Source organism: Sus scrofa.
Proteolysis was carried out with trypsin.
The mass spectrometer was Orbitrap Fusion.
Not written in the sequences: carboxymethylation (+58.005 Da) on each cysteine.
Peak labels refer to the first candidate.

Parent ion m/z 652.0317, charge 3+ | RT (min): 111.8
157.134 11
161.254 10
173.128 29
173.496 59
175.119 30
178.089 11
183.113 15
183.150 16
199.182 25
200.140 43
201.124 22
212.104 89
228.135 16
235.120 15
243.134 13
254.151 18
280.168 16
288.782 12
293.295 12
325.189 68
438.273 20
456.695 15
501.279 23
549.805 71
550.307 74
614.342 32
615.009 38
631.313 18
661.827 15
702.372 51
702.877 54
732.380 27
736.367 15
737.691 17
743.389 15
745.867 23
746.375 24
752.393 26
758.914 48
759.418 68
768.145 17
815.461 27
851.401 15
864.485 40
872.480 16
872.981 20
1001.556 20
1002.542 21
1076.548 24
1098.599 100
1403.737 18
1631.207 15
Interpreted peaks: 864.485 y7, 1001.556 y8 +H, 501.279 y8^2, 1098.599 y9 +P, 549.805 y9^2, 1403.737 y12 +SAF, 702.372 y12^2, 758.914 y13^2 +L, 815.461 y14^2 +I, 872.480 y15^2 +N, 325.189 b3 +IPN, 438.273 b4 +I, 614.342 y10-H2O^2, 183.150 a2, 550.307 y9^2+i, 702.877 y12^2+i, 759.418 y13^2+i, 872.981 y15^2+i
Interpretation: IPNILSAFPHLQEFTVK
Probability: 0.90
Also possible: none
PTMs: none; Molecular formula: C93H144N22O24; Monoisotopic mass: 1953.0724 Da; Error: +0.5 ppm; Explained intensity: 50%; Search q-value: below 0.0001; From protein: glutathione transferase (GSTA4, A0A8D1UIF9); Observed mass: 1953.073 Da